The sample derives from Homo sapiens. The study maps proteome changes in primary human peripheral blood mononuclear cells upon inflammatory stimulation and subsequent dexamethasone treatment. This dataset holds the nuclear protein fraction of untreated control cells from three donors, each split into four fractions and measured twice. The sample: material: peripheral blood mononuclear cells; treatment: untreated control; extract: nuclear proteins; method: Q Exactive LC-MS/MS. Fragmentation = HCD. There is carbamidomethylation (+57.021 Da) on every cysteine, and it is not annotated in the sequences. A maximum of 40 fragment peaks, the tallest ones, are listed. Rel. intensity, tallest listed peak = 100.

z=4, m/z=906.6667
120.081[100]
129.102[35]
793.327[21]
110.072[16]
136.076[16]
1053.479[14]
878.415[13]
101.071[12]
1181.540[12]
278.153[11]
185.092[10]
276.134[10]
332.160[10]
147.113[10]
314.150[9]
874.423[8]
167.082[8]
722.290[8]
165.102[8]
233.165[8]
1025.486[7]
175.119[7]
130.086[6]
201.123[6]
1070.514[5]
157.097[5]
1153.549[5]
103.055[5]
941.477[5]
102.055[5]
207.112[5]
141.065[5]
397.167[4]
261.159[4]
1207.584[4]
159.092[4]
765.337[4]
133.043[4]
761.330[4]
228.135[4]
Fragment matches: 147.113: y(1) +K, 278.153: y(2) +M, 941.477: y(8), 1070.514: y(9) +E, 1207.584: y(10) +H, 761.330: b(6), 874.423: b(7) +L, 129.102: y(1)-H2O, 130.086: y(1)-NH3, 1053.479: y(9)-NH3, 201.123: internal SI, 233.165: internal LF-CO, 261.159: internal LF, 276.134: internal FQ, 101.071: imm. Q, 102.055: imm. E, 110.072: imm. H, 120.081: imm. F, 133.043: imm. C(cam)
Sequence: FRCPEALFQPCFLGM(+15.99)ESCGIHETTFNSIMK 60%
Precursor neutral mass: 3622.638 Da